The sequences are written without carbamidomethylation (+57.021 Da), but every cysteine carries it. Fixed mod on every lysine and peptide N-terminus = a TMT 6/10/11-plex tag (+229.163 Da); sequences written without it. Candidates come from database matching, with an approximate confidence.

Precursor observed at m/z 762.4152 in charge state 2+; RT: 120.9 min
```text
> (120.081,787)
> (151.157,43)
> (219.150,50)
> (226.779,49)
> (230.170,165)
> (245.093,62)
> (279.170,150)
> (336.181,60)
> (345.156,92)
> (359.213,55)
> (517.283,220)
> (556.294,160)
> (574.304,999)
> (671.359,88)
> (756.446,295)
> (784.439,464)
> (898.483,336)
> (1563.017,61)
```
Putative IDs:
1. EASGPINFTVFL [confident, 99%]
Molecular formula: C69[13C]4H111N14[15N]O20
Cleavages seen: 7 of 11
Precursor neutral mass: 1522.816 Da
Specificity: one end was not made by the enzyme
Stretches of unproven order: A2-S3, F8-V10, F11-L12
Ion assignments:
```text
> (120.081,787) (immonium F)
> (151.157,43) (?)
> (219.150,50) (?)
> (226.779,49) (?)
> (230.170,165) (intact tag)
> (245.093,62) (?)
> (279.170,150) (y2)
> (336.181,60) (?)
> (345.156,92) (?)
> (359.213,55) (b1)
> (517.283,220) (b3)
> (556.294,160) (b4-H2O)
> (574.304,999) (b4)
> (671.359,88) (b5)
> (756.446,295) (a6)
> (784.439,464) (b6)
> (898.483,336) (b7)
> (1563.017,61) (?)
```

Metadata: The material is from Danio rerio. Conditions of this sample: material: liver; time: 21 days exposure. The proteins were cleaved with trypsin. Which instrument? Q Exactive.